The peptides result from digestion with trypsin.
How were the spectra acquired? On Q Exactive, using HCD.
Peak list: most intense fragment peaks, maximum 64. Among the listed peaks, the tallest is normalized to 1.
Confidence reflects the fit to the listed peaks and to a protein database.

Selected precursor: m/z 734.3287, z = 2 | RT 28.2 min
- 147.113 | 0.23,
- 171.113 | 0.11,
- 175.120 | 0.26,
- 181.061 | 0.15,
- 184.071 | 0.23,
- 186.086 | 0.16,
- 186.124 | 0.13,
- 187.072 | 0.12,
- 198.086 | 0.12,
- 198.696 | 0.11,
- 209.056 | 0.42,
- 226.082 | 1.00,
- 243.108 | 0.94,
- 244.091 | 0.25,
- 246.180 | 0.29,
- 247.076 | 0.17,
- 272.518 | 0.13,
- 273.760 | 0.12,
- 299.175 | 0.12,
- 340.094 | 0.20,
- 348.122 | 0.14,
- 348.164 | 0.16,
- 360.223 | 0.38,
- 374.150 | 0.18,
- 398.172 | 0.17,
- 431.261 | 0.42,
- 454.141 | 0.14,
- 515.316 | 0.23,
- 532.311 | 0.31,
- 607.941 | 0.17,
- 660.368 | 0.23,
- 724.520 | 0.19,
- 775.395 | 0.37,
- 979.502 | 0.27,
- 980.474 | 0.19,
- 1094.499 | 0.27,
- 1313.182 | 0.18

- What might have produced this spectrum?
  NQMDGFDQTANVK
Conf.: 99%

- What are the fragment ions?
  y1 at 147.113 | y2 at 246.180 | y3 at 360.223 | y4 at 431.261 | y5 at 532.311 | y6 at 660.368 | y7 at 775.395 | b2 at 243.108 | b3 at 374.150 | b2-NH3 at 226.082 | int. AN at 186.086 | int. DQ at 244.091 | int. MD at 247.076

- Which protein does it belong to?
  26S proteasome regulatory subunit 6B homolog (MMYC01_205740, A0A175W1H7), residues 294 to 306.